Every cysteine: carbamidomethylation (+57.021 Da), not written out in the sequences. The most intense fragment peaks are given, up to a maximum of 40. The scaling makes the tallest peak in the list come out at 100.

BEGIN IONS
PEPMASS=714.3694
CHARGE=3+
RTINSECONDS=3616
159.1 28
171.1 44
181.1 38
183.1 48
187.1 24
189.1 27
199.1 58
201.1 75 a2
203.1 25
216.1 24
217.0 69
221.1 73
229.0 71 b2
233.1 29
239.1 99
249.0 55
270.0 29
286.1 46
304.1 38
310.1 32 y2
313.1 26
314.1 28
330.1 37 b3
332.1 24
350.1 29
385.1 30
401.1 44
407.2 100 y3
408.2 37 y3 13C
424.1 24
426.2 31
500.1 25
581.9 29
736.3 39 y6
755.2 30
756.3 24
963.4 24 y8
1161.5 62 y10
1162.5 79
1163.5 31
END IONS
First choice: IDTDSVTFTPTVQNSKPYK
Assignment confidence: 90%
PTMs: none
Intensity explained: 28%
From protein: Conserved structural protein (ORF84, F1D1A6)
Order not fixed by the main ion series: I1-D2, D4-T9, P10-T11, V12-Q13, N14-K16, Y18-K19

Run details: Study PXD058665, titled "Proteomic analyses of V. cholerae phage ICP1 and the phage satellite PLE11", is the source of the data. The study covers Vibrio cholerae O1 biovar El Tor str. N16961 and Vibrio phage ICP1_2006_E. Conditions of this sample: strain: ICP1_2006_Dha_E deltaCRISPR deltacas2-3; material: purified ICP1 virions; genotype: PLE-negative host; treatment: infection with ICP1_2006_Dha_E deltaCRISPR deltacas2-3 at MOI 2.5. Protein cleavage by trypsin. MS/MS on Orbitrap Fusion Lumos, fragmentation by HCD. The fragment scans are low resolution (about ±0.5 m/z).